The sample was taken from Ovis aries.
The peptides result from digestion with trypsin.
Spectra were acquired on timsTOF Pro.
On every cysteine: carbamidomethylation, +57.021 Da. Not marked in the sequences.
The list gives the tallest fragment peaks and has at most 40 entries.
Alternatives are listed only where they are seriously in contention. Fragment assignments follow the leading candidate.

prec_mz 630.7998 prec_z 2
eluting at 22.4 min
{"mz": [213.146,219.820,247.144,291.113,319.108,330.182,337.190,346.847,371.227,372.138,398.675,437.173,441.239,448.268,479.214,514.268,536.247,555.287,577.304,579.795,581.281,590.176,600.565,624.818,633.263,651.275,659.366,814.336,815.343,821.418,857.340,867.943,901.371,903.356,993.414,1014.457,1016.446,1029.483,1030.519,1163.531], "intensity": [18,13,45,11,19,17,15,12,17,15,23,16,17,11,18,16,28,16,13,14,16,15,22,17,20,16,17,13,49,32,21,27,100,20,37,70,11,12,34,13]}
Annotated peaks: 536.25 is y5; 651.28 is y6; 814.34 is y7; 901.37 is y8; 1014.46 is y9; 247.14 is b2; 633.26 is y6-18; 319.11 is CGT internal; 479.21 is LSYD internal
Candidate: VFLSYDCGTAK
Match probability: 99%
Formula: C56H85N13O18S; Monoisotopic mass: 1259.5856 Da; Precursor error: -0.5 ppm; Bonds covered: 5 of 10; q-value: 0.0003; Order taken from the database: V1-F2, C7-K11